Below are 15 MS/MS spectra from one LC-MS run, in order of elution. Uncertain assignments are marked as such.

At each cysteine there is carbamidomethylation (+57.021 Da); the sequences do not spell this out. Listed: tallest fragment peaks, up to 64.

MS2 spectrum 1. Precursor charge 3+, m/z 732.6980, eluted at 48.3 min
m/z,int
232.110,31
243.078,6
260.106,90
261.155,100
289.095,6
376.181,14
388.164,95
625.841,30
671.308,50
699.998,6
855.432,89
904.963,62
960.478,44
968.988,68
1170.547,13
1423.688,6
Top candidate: VCQVTGKGPVTGNNISHAN(deam)NK
Probability correct: 0.75
Alternative assignments: VCQVTGKGPVTGNNISHANN(deam)K (prob. 0.10)
These differ only in where the modification sits.
Interpreted peaks (first sequence): 261.155 y2, 376.181 y3, 671.308 y6, 1170.547 y11, 1423.688 y14, 855.432 y17^2, 904.963 y18^2, 968.988 y19^2, 260.106 b2, 388.164 b3, 960.478 y19-NH3^2, 232.110 a2, 289.095 CQ internal

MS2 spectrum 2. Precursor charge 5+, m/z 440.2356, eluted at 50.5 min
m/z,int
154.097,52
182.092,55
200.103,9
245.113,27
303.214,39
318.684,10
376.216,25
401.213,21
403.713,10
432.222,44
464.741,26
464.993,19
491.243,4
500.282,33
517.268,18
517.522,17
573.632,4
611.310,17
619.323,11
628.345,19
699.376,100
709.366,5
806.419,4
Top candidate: IEVHLRDEN(deam)GVKPGPHDKR
Probability correct: 0.65
Interpreted peaks: 303.214 y2, 709.366 y6, 806.419 y7, 403.713 y7^2, 573.632 y15^3, 619.323 y16^3, 401.213 y3-NH3

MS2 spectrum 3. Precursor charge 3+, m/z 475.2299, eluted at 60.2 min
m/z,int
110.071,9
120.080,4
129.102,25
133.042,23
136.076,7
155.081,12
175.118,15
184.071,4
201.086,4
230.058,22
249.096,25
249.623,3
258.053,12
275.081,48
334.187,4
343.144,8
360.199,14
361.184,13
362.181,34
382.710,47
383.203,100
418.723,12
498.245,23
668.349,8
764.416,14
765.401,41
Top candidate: CNIEAAPGIHGQ(deam)R
Probability correct: 0.95
Molecular formula: C58H94N20O20S
Interpreted peaks: 175.118 y1, 361.184 y3, 498.245 y4, 249.623 y4^2, 668.349 y6, 765.401 y7, 383.203 y7^2, 418.723 y8^2, 275.081 b2, 258.053 b2-NH3, 133.042 a1, 155.081 PG internal, 201.086 EA internal, 110.071 imm H

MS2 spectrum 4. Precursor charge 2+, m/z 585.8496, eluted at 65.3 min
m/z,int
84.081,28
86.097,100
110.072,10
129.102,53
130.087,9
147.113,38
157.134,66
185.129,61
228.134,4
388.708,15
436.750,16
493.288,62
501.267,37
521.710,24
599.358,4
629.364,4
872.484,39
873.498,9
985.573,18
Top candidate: ALLGSVKPAADK with an M+1 precursor
Probability correct: 0.90
Molecular formula: C52H92N14O16
Interpreted peaks: 147.113 y1, 501.267 y5, 629.364 y6, 872.484 y9, 436.750 y9^2, 985.573 y10, 493.288 y10^2, 185.129 b2, 129.102 y1-H2O, 130.087 y1-NH3, 157.134 a2, 84.081 imm K-NH3, 86.097 imm L/I

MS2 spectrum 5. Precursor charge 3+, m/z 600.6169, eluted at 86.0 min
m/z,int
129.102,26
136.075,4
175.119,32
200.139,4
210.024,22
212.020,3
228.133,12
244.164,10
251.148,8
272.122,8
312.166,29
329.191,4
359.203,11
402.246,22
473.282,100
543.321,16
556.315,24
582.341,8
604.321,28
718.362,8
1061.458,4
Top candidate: GSDNLLHNDNNMAQVR with an M+2 precursor
Probability correct: 0.90
Molecular formula: C71H116N26O27S
Interpreted peaks: 175.119 y1, 402.246 y3, 473.282 y4, 604.321 y5, 718.362 y6, 200.139 NL-CO internal, 228.133 NL internal, 251.148 LH internal

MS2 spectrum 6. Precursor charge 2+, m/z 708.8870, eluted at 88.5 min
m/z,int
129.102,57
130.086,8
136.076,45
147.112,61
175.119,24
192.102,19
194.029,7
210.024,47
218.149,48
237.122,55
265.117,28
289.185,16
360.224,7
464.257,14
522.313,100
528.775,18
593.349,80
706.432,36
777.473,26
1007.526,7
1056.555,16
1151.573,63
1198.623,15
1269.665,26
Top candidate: VIREVMQAEAAAK with an M+1 precursor
Probability correct: 0.60
Alternative assignments: VIRDIMQAEAAAK with an M+1 precursor (prob. 0.30)
Different peptides fit this precursor.
Interpreted peaks (first sequence): 147.112 y1, 218.149 y2, 289.185 y3, 360.224 y4, 464.257 b8^2, 1056.555 b9, 528.775 b9^2, 1198.623 b11, 1269.665 b12, 129.102 y1-H2O, 130.086 y1-NH3

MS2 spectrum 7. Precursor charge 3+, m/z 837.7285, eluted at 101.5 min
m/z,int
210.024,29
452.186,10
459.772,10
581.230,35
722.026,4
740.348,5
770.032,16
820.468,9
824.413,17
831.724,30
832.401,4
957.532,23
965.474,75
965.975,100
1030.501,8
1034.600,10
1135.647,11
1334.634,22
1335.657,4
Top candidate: ADQHEPNAPHGDHFHGFTVQLR with an M+1 precursor
Probability correct: 0.60
Interpreted peaks: 820.468 y7, 957.532 y8, 824.413 y14^2, 965.474 y17^2, 452.186 b4, 581.230 b5, 831.724 prec-NH3^3, 965.975 y17^2+i

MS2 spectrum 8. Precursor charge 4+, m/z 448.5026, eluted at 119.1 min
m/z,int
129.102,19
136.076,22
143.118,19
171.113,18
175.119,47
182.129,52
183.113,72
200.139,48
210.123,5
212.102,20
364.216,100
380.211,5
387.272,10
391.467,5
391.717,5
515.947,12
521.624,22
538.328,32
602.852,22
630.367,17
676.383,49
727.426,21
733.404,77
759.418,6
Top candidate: QVPNFELRPNAHVLR with an M+1 precursor
Probability correct: 0.99
Molecular formula: C80H128N26O21
Interpreted peaks: 175.119 y1, 387.272 y3, 538.328 y9^2, 602.852 y10^2, 676.383 y11^2, 733.404 y12^2, 521.624 y13^3, 391.467 y13^4, 210.123 b2-H2O, 200.139 a2, 212.102 PN internal, 391.717 y13^4+i

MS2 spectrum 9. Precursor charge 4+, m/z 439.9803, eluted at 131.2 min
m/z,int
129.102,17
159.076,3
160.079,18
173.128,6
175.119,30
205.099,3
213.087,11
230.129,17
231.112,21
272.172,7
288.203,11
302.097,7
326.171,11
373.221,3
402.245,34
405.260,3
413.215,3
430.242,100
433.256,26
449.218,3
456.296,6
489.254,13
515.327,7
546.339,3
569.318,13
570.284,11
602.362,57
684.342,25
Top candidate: NRFAVGDHLELMTPR with an M+1 precursor
Probability correct: 0.85
Molecular formula: C76H122N24O22S
Interpreted peaks: 175.119 y1, 272.172 y2, 373.221 y3, 430.242 y7^2, 489.254 b4, 449.218 b8^2, 570.284 b10^2

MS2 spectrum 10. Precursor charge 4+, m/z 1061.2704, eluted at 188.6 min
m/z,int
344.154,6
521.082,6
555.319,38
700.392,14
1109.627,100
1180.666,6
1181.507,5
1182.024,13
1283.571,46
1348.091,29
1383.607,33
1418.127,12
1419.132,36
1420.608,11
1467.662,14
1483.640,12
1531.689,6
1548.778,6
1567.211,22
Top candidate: ALAQFMIN(deam)LHTGEHGYEEHYTPYMVQAPALQGTGQLPK
Probability correct: 0.35
Alternative assignments: ALAQ(deam)FMINLHTGEHGYEEHYTPYMVQAPALQGTGQLPK (prob. 0.15)
These differ only in where the modification sits.
Interpreted peaks (first sequence): 700.392 y7, 1109.627 y11, 555.319 y11^2, 1180.666 y12, 1418.127 b24^2, 1467.662 b25^2, 1531.689 b26^2, 1567.211 b27^2, 344.154 QGTG internal

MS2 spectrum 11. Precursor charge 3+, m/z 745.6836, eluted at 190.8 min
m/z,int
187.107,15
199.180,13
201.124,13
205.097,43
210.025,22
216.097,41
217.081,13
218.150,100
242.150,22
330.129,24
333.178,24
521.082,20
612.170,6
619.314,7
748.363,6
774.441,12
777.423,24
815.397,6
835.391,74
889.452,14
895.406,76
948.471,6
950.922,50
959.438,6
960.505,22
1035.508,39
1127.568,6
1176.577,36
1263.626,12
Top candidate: FGLQCN(-nh3)GADLSEWDKVVDAK
Probability correct: 0.35
Interpreted peaks: 218.150 y2, 333.178 y3, 774.441 y7, 960.505 y8, 1176.577 y10, 815.397 y15^2, 895.406 y16^2, 959.438 y17^2, 205.097 b2, 201.124 y2-NH3, 950.922 y17-NH3^2, 217.081 SE internal, 242.150 LQ internal

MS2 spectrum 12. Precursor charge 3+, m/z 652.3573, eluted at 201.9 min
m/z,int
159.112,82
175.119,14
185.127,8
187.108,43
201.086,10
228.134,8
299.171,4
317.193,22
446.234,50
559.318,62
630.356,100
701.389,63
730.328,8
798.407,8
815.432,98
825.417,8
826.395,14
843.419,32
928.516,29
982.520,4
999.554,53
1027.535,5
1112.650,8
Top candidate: SVAEQTNLLALNAAIEAAR
Probability correct: 0.80
Interpreted peaks: 175.119 y1, 317.193 y3, 446.234 y4, 559.318 y5, 630.356 y6, 701.389 y7, 815.432 y8, 928.516 y9, 999.554 y10, 1112.650 y11, 187.108 b2, 730.328 b7, 843.419 b8, 1027.535 b10, 798.407 y8-NH3, 982.520 y10-NH3, 825.417 b8-H2O, 826.395 b8-NH3, 159.112 a2, 185.127 LA internal, 201.086 AE internal, 228.134 NL internal, 299.171 ALN internal

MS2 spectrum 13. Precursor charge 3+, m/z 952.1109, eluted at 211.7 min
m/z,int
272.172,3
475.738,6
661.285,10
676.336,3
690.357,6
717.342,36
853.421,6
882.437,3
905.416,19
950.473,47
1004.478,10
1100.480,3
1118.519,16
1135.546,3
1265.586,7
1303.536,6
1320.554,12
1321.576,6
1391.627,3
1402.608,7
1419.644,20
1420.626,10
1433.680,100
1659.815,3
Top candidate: NPGRYRSVSAFSPISNPMDCPWGEK with an M+2 precursor
Probability correct: 0.20
Alternative assignments: LNDFNGEFQEM(ox)ITRHAWGDIWTR with an M+2 precursor (prob. 0.10); N(deam)PGRYRSVSAFSPISNPMDCPWGEK with an M+1 precursor (prob. 0.10)
Interpreted peaks (first sequence): 1320.554 y11

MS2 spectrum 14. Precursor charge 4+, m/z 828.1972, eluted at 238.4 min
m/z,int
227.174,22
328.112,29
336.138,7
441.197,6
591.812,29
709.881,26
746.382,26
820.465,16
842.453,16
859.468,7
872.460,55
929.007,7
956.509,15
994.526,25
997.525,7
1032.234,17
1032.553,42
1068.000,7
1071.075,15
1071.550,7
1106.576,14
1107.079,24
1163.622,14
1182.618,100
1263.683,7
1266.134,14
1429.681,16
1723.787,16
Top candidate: TLLNNDISLLAFHLPLDVHPDVGNNVQLAR with an M+1 precursor
Probability correct: 0.50
Alternative assignments: TLLNN(deam)DISLLAFHLPLDVHPDVGNNVQLAR (prob. 0.10); TLLN(deam)NDISLLAFHLPLDVHPDVGNNVQLAR (prob. 0.10)
Interpreted peaks (first sequence): 1182.618 y11, 591.812 y11^2, 709.881 y13^2, 872.460 y16^2, 929.007 y17^2, 997.525 y18^2, 1071.075 y19^2, 1106.576 y20^2, 842.453 y23^3, 956.509 y26^3, 994.526 y27^3, 1032.234 y28^3, 227.174 LL internal, 1107.079 y20^2+i

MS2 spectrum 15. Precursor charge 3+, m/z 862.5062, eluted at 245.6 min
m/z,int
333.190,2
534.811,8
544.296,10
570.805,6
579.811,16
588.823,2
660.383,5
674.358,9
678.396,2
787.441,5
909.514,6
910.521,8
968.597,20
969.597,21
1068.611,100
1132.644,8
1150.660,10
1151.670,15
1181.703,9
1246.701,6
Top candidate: GHVAISIPATASALLLPAIITQAQAR with an M+2 precursor
Probability correct: 0.60
Interpreted peaks: 674.358 y6, 787.441 y7, 1068.611 y10, 534.811 y10^2, 1181.703 y11, 678.396 b7, 588.823 b13^2, 660.383 b7-H2O, 544.296 b12-H2O^2, 579.811 b13-H2O^2

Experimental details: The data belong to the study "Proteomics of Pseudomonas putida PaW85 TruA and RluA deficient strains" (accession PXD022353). The sample derives from Pseudomonas putida KT2440. Sample conditions: strain: PaW85 (KT2440 isogenic); material: whole cells; genotype: wild type; medium: M9 glucose + casamino acids; time: mid-log phase. The protease here was trypsin. The experiment used LTQ Orbitrap XL as its mass spectrometer.